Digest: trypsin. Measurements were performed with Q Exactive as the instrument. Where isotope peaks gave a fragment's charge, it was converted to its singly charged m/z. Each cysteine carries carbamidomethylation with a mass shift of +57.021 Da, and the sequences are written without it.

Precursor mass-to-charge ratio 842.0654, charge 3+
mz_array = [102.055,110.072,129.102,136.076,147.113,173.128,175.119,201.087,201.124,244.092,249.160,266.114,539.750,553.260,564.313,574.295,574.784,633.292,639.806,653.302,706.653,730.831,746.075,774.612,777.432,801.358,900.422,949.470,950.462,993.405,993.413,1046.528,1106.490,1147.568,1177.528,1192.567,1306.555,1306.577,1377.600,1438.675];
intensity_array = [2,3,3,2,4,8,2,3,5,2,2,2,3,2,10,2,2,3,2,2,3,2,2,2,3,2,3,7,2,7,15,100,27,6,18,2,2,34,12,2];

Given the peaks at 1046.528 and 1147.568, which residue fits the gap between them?
The residue mass of threonine (T) is 101.048, which matches the gap of 101.040.

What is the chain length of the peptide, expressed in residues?
It has 23 residues.

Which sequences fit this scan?
1) SIEMHHEQ[Deamidated]LAEATPGDNVGFNVK: fairly high

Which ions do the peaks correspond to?
147.11 = y1; 564.31 = y5; 777.43 = y7; 949.47 = y9; 1046.53 = y10; 1147.57 = y11; 574.30 = y11++; 201.12 = b2; 993.41 = b8; 1106.49 = b9; 1177.53 = b10; 1306.58 = b11; 1377.60 = b12; 129.10 = y1-H2O; 730.83 = b13-H2O++; 173.13 = a2; 201.09 = int. AE; 102.06 = imm E; 110.07 = imm H

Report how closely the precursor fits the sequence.
Theoretical m/z = 842.0639, thus error = +1.7 ppm.

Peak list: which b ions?
b2, b8, b9, b10, b11 and b12.

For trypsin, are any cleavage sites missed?
The peptide contains none.

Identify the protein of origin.
Elongation factor 1-alpha 1 (TEF1, P86934), residues 279 to 301 (shared; other genes: 1).